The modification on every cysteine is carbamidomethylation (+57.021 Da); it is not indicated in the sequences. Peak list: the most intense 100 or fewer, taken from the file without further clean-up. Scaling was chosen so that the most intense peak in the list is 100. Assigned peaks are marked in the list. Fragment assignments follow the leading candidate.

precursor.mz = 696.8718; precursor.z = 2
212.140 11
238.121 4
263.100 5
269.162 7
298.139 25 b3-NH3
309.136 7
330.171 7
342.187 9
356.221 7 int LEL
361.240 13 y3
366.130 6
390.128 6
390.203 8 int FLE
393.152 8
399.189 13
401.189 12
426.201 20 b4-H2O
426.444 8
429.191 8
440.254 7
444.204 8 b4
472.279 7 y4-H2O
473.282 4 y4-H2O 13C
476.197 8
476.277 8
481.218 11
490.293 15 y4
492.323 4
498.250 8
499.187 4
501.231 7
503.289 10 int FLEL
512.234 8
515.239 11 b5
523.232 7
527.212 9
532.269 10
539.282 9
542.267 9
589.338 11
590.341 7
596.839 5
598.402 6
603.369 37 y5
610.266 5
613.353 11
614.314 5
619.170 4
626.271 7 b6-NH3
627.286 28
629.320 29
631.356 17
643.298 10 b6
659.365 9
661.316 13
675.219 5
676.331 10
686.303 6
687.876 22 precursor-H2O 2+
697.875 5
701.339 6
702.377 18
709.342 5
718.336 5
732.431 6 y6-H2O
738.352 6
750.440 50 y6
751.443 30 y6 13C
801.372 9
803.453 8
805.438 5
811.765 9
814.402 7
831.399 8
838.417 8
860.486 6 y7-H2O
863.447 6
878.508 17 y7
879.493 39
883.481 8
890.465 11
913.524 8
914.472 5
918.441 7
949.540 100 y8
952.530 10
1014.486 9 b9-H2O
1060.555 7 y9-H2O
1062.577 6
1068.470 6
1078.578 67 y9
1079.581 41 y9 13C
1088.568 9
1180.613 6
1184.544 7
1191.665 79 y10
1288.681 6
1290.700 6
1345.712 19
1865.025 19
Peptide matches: {"NSLEAQFLELTK": "near certain, 99%"}
Formula: C62H101N15O21; Calculated monoisotopic mass: 1391.7296 Da; Precursor error: -0.4 ppm; Measured neutral mass: 1391.729 Da

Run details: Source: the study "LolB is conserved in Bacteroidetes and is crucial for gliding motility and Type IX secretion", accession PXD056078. Organism of origin: Flavobacterium johnsoniae. The proteins had been digested by trypsin. Spectra were acquired on timsTOF Pro.